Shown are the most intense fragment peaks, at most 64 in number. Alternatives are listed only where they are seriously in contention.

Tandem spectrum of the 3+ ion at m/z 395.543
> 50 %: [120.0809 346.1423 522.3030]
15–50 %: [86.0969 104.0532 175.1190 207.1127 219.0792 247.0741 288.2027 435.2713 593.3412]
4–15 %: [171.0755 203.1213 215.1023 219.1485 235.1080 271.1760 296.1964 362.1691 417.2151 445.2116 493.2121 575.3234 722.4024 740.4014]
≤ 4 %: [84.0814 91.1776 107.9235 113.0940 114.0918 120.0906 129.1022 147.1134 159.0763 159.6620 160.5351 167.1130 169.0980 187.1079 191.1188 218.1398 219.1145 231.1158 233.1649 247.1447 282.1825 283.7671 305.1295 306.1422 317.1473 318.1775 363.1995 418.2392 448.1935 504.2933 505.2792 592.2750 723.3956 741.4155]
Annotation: 86.0969 -> Imm-L/I | 104.0532 -> Imm-M | 120.0809 -> Imm-F | 159.0763 -> int AS | 175.1190 -> y1 | 187.1079 -> a2 | 191.1188 -> int FA-CO | 203.1213 -> int MV-CO | 207.1127 -> int SF-CO | 215.1023 -> b2 | 218.1398 -> y3^2 | 219.0792 -> int DM-CO | 219.1145 -> int FA | 219.1485 -> int VF-CO | 231.1158 -> int MV | 235.1080 -> int SF | 247.0741 -> int DM | 247.1447 -> int VF | 271.1760 -> y2-NH3 | 288.2027 -> y2 | 306.1422 -> int FAS | 346.1423 -> b3 | 417.2151 -> a4 | 435.2713 -> y3 | 445.2116 -> b4 | 493.2121 -> int DMVF | 504.2933 -> y4-H2O | 505.2792 -> y4-NH3 | 522.3030 -> y4 | 575.3234 -> y5-H2O | 592.2750 -> b5 | 593.3412 -> y5 | 722.4024 -> y6-H2O | 740.4014 -> y6
Call: VDMVFASFIR
P(correct): 0.99
Modified residues: none | Calculated monoisotopic mass: 1183.6060 Da | Cleavages seen: 8 of 9 | Source protein: Pyruvate kinase (PSYICH_LOCUS8214, A0A9P0GF63) | Location: 276-285 | Organism: Psylliodes chrysocephalus | Precursor neutral mass: 1183.607 Da | Residues whose order the peaks leave open: V1-D2

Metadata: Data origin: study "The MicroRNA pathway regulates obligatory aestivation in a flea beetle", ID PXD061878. Organism of origin: Psylliodes chrysocephalus. Conditions of this sample: material: whole body, adult females (pool of 4). Proteins were cut into peptides with trypsin. Spectra were recorded on Q Exactive using HCD fragmentation.